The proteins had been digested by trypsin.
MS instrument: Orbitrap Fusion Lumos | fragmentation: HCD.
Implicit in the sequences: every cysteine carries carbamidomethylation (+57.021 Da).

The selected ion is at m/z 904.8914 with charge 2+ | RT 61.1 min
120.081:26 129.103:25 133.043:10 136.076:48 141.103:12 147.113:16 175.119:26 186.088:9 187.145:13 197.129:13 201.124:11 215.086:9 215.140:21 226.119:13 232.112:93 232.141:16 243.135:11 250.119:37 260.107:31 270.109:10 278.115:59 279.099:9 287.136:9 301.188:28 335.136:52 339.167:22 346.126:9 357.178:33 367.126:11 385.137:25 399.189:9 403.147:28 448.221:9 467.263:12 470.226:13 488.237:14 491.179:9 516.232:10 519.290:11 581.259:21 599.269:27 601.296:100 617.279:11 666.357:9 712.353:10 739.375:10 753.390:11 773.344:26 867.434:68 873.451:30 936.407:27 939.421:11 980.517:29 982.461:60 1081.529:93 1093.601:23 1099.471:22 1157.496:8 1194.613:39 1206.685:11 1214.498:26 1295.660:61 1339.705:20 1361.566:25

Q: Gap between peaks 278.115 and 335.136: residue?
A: Gap 57.021: glycine (G), residue mass 57.021.

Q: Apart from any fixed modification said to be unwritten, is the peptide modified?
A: None to report.

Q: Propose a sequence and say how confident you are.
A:
1. NYGLFDYYGDPEAER 0.99

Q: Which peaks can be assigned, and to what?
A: immonium F = 120.081; immonium Y = 136.076; y1 = 175.119; a2 = 250.119; b2-H2O = 260.107; int. GDP = 270.109; b2 = 278.115; y2-NH3 = 287.136; b3 = 335.136; b4 = 448.221; y5 = 601.296; y7 = 773.344; y8 = 936.407; y9 = 1099.471; y10 = 1214.498; y11 = 1361.566
Likely co-fragmented peptide: GQTGQQLLLGAYSSLNR [z=2] - b2 = 186.088; y6 = 739.375; y8 = 867.434; y9 = 980.517; y10 = 1093.601; y11 = 1206.685